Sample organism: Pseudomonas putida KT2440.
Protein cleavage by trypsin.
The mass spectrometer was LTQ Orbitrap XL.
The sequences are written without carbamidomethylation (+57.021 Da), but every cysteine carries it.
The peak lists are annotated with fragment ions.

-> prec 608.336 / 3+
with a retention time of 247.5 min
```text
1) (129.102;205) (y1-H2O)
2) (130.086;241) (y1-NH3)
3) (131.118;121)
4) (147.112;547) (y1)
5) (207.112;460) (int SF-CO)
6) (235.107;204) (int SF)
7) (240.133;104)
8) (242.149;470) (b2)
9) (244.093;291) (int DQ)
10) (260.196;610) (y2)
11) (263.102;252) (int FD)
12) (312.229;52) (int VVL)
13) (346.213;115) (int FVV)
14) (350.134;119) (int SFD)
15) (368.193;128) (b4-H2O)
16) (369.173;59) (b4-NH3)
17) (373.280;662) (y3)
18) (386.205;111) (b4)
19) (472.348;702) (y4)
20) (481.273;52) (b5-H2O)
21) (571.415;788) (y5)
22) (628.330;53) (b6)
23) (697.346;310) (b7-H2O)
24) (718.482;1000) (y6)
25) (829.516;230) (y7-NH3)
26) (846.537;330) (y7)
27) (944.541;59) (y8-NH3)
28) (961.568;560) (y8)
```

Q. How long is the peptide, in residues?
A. Number of residues: 16.

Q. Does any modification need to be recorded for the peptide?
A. No, there is none to report.

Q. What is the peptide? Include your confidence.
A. LQGSIESFDQFVVLLK
Probability: 0.99
Other contenders: -